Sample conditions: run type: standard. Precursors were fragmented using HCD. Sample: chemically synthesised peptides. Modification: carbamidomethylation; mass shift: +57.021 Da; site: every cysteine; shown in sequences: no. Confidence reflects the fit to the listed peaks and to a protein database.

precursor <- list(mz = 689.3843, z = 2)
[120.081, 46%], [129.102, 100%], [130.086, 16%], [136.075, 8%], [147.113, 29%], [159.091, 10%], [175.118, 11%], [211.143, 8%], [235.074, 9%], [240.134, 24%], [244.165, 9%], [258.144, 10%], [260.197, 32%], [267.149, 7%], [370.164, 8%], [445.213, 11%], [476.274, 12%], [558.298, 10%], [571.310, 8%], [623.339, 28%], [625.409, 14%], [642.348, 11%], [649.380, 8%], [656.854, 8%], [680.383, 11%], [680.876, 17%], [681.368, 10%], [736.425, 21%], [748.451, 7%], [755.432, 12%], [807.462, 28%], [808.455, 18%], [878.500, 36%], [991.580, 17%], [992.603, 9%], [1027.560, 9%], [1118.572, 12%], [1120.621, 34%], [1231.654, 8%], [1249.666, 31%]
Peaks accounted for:
mz,ion
129.102,y1-18
120.081,imm. F
878.500,y8
1120.621,y10
260.197,y2
1249.666,y11
147.113,y1
623.339,y5
807.462,y7
240.134,b2-18
736.425,y6
991.580,y9
680.876,precursor-17^2
130.086,y1-17
476.274,y4
1118.572,b10
755.432,b7
680.383,precursor-18^2
642.348,b6
258.144,b2
571.310,b5
370.164,b3-17
1231.654,b11
Sequence: KEELAALFSELK
P(correct): 99%
Modifications: none
Chemical formula: C63H104N14O20
Explained intensity: 77%
Bond coverage: 10 of 11
Precursor neutral mass: 1376.754 Da
Stretches of unproven order: S9-E10